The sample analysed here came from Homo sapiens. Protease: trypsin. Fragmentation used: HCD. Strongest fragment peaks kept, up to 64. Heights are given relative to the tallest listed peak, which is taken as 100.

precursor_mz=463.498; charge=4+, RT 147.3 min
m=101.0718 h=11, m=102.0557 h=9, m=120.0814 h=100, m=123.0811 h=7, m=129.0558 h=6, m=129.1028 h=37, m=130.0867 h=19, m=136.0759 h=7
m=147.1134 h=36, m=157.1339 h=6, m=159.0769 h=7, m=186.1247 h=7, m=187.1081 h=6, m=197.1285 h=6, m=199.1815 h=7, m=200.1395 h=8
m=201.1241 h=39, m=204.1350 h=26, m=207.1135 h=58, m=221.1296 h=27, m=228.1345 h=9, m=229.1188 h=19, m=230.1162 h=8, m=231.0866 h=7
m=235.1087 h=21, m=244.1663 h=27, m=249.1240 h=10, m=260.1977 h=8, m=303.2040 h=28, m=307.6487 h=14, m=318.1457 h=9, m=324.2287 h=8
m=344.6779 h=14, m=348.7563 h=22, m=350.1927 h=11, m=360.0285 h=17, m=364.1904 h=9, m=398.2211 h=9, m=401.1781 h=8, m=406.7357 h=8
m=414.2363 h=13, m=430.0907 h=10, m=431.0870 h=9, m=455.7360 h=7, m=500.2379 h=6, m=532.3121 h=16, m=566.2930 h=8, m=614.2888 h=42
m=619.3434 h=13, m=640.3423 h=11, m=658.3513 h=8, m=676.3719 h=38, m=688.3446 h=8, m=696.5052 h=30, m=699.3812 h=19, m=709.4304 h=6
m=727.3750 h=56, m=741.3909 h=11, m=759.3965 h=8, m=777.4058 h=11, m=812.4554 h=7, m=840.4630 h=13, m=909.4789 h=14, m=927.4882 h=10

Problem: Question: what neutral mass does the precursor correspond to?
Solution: 1849.963 Da, the result of (m/z minus 1.00728) times 4.

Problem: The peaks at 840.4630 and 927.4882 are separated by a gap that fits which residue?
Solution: The spacing of 87.0252 matches serine (S), whose residue mass is 87.0320.

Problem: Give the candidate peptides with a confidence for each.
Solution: DERVNLLSFTGSTQVGK
Confidence: very strong, 99%

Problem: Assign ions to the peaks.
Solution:
y1 147.1134
y2 204.1350
y3 303.2040
y5 532.3121
y6 619.3434
y7 676.3719
y8 777.4058
b3 401.1781
b5 614.2888
b5^2 307.6487
b6 727.3750
b6^2 364.1904
b7 840.4630
b8 927.4882
y1-H2O 129.1028
y1-NH3 130.0867
y2-H2O 186.1247
y2-NH3 187.1081
y4-NH3 414.2363
y7-H2O 658.3513
y8-H2O 759.3965
b8-H2O 909.4789
b8-NH3^2 455.7360
a6 699.3812
internal TG 159.0769
internal NL-CO 200.1395
internal LS 201.1241
internal SF-CO 207.1135
internal FT-CO 221.1296
internal NL 228.1345
internal TQ 230.1162
internal SF 235.1087
internal FT 249.1240
imm. Q 101.0718
imm. E 102.0557
imm. F 120.0814

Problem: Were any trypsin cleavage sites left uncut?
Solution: Yes: after R3 (1 in all).